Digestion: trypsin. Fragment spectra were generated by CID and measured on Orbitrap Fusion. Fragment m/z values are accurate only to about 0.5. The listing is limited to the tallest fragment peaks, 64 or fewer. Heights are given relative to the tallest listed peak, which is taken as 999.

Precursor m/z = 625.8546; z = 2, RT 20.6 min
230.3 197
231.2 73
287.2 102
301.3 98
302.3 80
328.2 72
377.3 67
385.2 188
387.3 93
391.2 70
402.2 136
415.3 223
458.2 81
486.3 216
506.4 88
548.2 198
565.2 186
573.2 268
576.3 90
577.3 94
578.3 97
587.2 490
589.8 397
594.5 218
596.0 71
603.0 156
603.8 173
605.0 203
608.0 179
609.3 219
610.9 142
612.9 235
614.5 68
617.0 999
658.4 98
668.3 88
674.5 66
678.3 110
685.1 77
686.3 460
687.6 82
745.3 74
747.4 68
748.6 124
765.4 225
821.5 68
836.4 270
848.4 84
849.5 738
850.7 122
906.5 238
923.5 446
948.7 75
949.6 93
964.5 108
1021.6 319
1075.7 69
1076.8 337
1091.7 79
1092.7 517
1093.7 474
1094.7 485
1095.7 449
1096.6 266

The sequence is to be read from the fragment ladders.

The neutral mass is 1249.695 Da for the 2+ precursor at m/z 625.8546.

Beginning at water plus a proton (19.018), read the y ions from the C-terminus:
y 402.2: +383.2 = a gap, not read here
y 565.2: +163.0 = Y
y 678.3: +113.1 = L/I
y 765.4: +87.1 = S
y 836.4: +71.0 = A
y 964.5: +128.1 = Q
MH+ - last y ion: 286.2 = G with the terminal +229.16

b ladder, starting at 1.007 for a proton, read from the N-terminus:
b1 287.2: +286.2 = G with the terminal +229.16
b2 415.3: +128.1 = Q
b3 486.3: +71.0 = A
b4 573.2: +86.9 = S
b5 686.3: +113.1 = L/I
b6 849.5: +163.2 = Y
b7 906.5: +57.0 = G
Going from the last b ion to the whole peptide (MH+ minus water): 326.2 = a gap consistent with Y + Y

So far the sequence reads [+229.1629]-GQASLYG[gap 326.2], with masses in place of the unread parts. L stands for leucine or isoleucine, which have the same mass.

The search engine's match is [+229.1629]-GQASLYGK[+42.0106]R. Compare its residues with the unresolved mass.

K[+42.0106]R weighs 326.207, for the gap of 326.2.
Peptide mass: 1249.698 Da (calculated).

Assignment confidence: very high, 99%
What each peak is: 402.2 y(3), 565.2 y(4), 678.3 y(5), 765.4 y(6), 836.4 y(7), 964.5 y(8), 287.2 b(1), 415.3 b(2), 486.3 b(3), 573.2 b(4), 686.3 b(5), 849.5 b(6), 906.5 b(7), 328.2 y(2)-NH3, 385.2 y(3)-NH3, 747.4 y(6)-H2O, 387.3 a(2), 658.4 a(5), 821.5 a(6), 617.0 p-H2O²⁺, 850.7 b(6) M+1